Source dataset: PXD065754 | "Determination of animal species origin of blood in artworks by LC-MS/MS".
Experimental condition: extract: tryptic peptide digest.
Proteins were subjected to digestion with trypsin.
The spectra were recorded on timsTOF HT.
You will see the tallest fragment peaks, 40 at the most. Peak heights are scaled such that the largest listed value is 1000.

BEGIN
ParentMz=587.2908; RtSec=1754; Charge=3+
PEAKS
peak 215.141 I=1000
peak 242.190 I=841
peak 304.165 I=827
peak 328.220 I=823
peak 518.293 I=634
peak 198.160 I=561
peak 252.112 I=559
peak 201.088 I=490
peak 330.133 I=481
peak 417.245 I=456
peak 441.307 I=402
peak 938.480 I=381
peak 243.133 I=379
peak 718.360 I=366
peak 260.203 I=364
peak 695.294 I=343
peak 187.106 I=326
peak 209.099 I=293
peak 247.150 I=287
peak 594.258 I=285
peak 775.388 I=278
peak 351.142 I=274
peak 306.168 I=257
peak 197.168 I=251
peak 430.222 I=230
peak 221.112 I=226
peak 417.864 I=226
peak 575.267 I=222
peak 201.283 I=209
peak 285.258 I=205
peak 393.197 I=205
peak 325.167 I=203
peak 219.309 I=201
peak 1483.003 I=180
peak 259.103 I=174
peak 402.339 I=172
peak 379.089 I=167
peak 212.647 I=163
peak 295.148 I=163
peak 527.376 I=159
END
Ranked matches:
1. KIGGHAEEYGAETLER, 0.80
Labelled peaks: 304.165 (y(2)), 417.245 (y(3)), 518.293 (y(4)), 718.360 (y(6)), 775.388 (y(7)), 242.190 (b(2)), 247.150 (b(5)++)